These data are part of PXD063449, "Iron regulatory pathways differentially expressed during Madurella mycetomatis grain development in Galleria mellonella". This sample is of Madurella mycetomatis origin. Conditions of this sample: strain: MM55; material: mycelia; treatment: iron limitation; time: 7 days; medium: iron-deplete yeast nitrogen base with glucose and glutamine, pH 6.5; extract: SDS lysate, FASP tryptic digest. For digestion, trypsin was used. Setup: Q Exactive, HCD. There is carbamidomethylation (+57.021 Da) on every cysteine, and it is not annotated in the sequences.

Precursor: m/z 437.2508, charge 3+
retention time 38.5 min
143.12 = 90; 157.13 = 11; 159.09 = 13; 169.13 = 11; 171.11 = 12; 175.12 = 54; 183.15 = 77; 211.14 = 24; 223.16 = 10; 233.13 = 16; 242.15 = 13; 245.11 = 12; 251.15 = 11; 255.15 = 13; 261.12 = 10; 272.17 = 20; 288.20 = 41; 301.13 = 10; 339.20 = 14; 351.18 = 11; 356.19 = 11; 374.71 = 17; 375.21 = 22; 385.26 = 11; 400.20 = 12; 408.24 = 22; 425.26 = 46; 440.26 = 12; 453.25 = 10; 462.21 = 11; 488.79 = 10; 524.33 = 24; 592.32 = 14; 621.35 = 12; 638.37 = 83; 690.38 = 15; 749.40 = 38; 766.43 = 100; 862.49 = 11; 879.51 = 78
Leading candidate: GIYPLQNVHIR
Chance of being right: 0.99
Mods: none; Intensity explained: 83%; Bonds covered: 9 of 10; From protein: Small ribosomal subunit protein eS1 (RPS1, A0A175WDK0); Protein positions: 203-213; Protein's organism: Madurella mycetomatis; Specificity: one end was not made by the enzyme
Identified fragments:
a2+ 143.12
b2+ 171.11
y1+ 175.12
PL-CO internal 183.15
PL internal 211.14
HI-CO internal 223.16
YP-CO internal 233.13
LQ internal 242.15
HI internal 251.15
YP internal 261.12
y2+ 288.20
PLQ internal 339.20
NVH internal 351.18
LQN internal 356.19
y6-NH3++ 375.21
y3-NH3+ 408.24
y3+ 425.26
y7++ 440.26
PLQN internal 453.25
y8++ 488.79
y4+ 524.33
y5-NH3+ 621.35
y5+ 638.37
y6-NH3+ 749.40
y6+ 766.43
y7-NH3+ 862.49
y7+ 879.51